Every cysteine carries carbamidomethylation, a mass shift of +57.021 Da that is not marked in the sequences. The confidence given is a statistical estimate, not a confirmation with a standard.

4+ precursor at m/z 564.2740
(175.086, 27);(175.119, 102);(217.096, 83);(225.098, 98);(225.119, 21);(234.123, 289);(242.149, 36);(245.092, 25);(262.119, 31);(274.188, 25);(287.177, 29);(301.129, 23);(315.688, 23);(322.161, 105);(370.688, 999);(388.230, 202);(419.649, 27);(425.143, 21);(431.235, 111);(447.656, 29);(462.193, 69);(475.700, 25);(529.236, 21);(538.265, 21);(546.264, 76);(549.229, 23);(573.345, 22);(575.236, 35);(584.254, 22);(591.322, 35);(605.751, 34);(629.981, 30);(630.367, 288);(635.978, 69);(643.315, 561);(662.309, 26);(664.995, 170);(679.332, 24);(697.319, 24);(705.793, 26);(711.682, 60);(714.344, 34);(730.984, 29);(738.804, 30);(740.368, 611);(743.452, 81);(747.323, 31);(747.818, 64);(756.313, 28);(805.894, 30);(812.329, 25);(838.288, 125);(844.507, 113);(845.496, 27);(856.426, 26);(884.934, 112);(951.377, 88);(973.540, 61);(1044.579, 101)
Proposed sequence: NFSHGTHEYHAETIK(gg)NVR
Match probability: 99%
Close rivals: nothing close
Monoisotopic mass: 2253.0675 Da; Explained intensity: 34%; Bonds covered: 14 of 17; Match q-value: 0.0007; From protein: Pyruvate kinase PKM (Pkm, P52480); Protein positions: 75-92; Cleavage: one end was not made by the enzyme; Residues the ladder does not order: N1-F2, H7-Y9
Ion assignments: y1 at 175.119, y2 at 274.188, y3 at 388.230, y4 at 630.367, y4^2 at 315.688, y5 at 743.452, y6 at 844.507, y7 at 973.540, y8 at 1044.579, y9^2 at 591.322, y12^2 at 805.894, y13^2 at 856.426, y14^2 at 884.934, y15^3 at 635.978, y16^3 at 664.995, b2 at 262.119, b10^2 at 605.751, b12^2 at 705.793, b13^2 at 756.313, b2-17 at 245.092, a2 at 234.123

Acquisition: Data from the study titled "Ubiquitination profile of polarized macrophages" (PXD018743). Species: Mus musculus. Recorded for this sample: material: macrophages; treatment: lipopolysaccharide; extract: K-ε-GG ubiquitin remnant peptide enrichment. The sample was digested using trypsin. Acquired on Q Exactive with HCD.